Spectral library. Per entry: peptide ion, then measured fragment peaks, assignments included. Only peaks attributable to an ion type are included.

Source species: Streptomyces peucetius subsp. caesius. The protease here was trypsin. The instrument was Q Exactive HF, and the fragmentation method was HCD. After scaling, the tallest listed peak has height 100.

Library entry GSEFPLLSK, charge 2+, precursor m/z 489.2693
'70.066','48' (imm(P))
'84.045','29' (imm(E-H2O))
'84.081','25' (imm(K-NH3))
'86.097','81' (imm(L/I))
'102.055','77' (imm(E))
'117.066','41' (a2)
'120.081','46' (imm(F))
'127.051','57' (b2-H2O)
'129.103','30' (y1-H2O)
'130.087','12' (y1-NH3)
'145.061','46' (b2)
'147.113','22' (y1)
'183.150','26' (int(PL-CO))
'199.072','12' (int(SE-H2O))
'211.144','45' (int(PL))
'217.082','11' (int(SE))
'234.146','41' (y2)
'249.124','14' (int(EF-CO))
'256.093','61' (b3-H2O)
'274.103','18' (b3)
'277.119','11' (int(EF))
'279.187','33' (y5 2+)
'324.229','22' (int(PLL))
'347.230','37' (y3)
'460.314','12' (y4)
'557.367','100' (y5)
'704.435','36' (y6)
Confidence: 99%

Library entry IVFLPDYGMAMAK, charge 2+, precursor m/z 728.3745
'120.081','100' (imm(F))
'129.103','19' (y1-H2O)
'136.076','19' (imm(Y))
'147.113','9' (y1)
'185.165','68' (a2)
'213.088','9' (int(PD))
'213.160','93' (b2)
'219.150','7' (int(VF-CO))
'247.145','7' (int(VF))
'360.230','28' (b3)
'420.227','9' (y4)
'492.220','10' (y9 2+)
'608.290','12' (y6)
'635.249','11' (int(PDYGMA))
'771.350','18' (y7)
'983.433','54' (y9)
Confidence: 99%

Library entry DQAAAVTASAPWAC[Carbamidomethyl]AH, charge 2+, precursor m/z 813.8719
'156.077','27' (y1)
'169.097','11' (int(AP))
'214.119','17' (int(AAA))
'227.066','12' (b2-NH3)
'244.093','93' (b2)
'284.140','14' (int(PW))
'315.130','94' (b3)
'355.176','20' (int(APW))
'369.137','19' (b4-NH3)
'386.167','45' (b4)
'387.142','34' (y3)
'439.195','11' (b5-H2O)
'440.178','10' (b5-NH3)
'457.204','39' (b5)
'458.179','28' (y4)
'515.205','13' (int(PWAC[Carbamidomethyl]))
'741.313','100' (y6)
'899.382','31' (y8)
'970.421','20' (y9)
'1071.469','52' (y10)
'1170.539','22' (y11)
'1241.570','16' (y12)
Confidence: 99%